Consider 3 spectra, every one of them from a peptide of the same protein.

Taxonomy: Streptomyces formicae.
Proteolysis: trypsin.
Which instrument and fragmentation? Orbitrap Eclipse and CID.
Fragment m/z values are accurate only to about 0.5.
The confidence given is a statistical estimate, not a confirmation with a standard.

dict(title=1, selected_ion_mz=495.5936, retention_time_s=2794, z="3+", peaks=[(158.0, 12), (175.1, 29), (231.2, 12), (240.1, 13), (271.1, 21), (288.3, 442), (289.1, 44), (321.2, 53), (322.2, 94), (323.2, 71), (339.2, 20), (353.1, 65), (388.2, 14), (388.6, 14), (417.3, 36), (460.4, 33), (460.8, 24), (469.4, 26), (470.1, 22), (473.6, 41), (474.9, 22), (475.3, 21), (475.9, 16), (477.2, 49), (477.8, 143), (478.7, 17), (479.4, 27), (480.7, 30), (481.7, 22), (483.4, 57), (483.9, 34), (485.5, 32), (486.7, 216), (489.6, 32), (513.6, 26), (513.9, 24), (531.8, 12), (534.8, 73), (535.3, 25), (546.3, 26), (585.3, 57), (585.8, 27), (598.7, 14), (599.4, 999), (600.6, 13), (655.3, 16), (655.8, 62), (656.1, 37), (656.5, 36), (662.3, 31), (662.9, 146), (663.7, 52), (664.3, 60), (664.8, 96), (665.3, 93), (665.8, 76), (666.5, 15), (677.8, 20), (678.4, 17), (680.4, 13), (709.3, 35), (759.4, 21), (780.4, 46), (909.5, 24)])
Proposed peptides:
1) [TMTpro]-RDEAYEELR, 0.99
Peak annotations:
* 175.1 = y1
* 288.3 = y2
* 417.3 = y3
* 534.8 = b6++
* 546.3 = y4
* 599.4 = b7++
* 709.3 = y5
* 780.4 = y6
* 909.5 = y7

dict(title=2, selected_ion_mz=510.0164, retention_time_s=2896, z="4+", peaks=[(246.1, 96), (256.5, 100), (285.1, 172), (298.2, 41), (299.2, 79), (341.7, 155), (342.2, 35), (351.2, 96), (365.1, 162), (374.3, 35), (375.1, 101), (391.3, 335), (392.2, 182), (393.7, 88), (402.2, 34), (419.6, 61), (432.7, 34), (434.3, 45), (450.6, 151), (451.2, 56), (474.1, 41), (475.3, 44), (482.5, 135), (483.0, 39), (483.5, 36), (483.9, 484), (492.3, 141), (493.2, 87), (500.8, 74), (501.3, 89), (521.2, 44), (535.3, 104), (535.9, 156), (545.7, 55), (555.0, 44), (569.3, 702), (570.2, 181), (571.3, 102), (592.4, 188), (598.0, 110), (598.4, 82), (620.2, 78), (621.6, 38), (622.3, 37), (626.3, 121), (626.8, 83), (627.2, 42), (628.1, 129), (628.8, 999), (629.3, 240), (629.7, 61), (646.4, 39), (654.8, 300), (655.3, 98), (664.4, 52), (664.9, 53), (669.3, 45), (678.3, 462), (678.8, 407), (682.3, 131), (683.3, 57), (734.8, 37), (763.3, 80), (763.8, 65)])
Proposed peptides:
1) [TMTpro]-ESAHGNLGADVLGHEAR, 0.99
Peak annotations:
* 246.1 = y2
* 341.7 = y6++
* 365.1 = b4++
* 375.1 = y3
* 391.3 = y7++
* 393.7 = b5++
* 434.3 = b1
* 521.2 = b2
* 535.9 = b8++
* 569.3 = y5
* 570.2 = y5 isotope
* 592.4 = b3
* 626.3 = y12++
* 628.8 = b10++
* 654.8 = y13++
* 664.4 = y6-H2O
* 678.3 = b11++
* 682.3 = y6
* 683.3 = y6 isotope
* 763.3 = b13++ or y7-H2O

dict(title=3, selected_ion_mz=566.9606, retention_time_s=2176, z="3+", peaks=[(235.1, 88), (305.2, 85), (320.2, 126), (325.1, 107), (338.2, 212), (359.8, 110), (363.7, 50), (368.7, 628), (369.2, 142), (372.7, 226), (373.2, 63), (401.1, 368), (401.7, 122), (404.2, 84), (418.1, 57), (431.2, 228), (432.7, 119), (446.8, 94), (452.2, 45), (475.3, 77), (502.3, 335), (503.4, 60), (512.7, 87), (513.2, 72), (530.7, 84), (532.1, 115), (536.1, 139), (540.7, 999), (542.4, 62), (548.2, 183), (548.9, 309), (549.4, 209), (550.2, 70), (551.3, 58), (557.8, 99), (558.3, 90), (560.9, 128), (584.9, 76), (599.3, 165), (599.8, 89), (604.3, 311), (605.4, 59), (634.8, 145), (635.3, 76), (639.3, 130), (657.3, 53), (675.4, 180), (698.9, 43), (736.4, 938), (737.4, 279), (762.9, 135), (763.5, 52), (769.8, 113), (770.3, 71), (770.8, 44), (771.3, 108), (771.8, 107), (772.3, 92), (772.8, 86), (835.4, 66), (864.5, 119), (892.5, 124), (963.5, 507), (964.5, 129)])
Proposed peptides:
1) [TMTpro]-VAEAC[Carbamidomethyl]GAPHAGAQR, 0.99
Peak annotations:
* 320.2 = y6++
* 368.7 = y7++
* 404.2 = b1 or y8++
* 431.2 = y4
* 432.7 = y9++ or y13+++
* 475.3 = b2
* 502.3 = y5
* 503.4 = y5 isotope
* 512.7 = y10++
* 530.7 = b8++
* 548.2 = y11++
* 599.3 = b9++
* 604.3 = b3
* 605.4 = b3 isotope
* 634.8 = b10++
* 639.3 = y6
* 657.3 = b4-H2O
* 675.4 = b4
* 698.9 = b12++
* 736.4 = y7
* 737.4 = y7 isotope
* 762.9 = b13++
* 835.4 = b5
* 864.5 = y9
* 892.5 = b6
* 963.5 = b7
* 964.5 = b7 isotope

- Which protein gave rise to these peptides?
  Methylmalonyl-CoA mutase (KY5_0405, A0A291Q1M1).

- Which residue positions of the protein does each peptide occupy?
  ESAHGNLGADVLGHEAR (176-192), VAEACGAPHAGAQR (292-305), RDEAYEELR (475-483).

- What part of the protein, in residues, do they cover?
  7% (40 of 615 residues).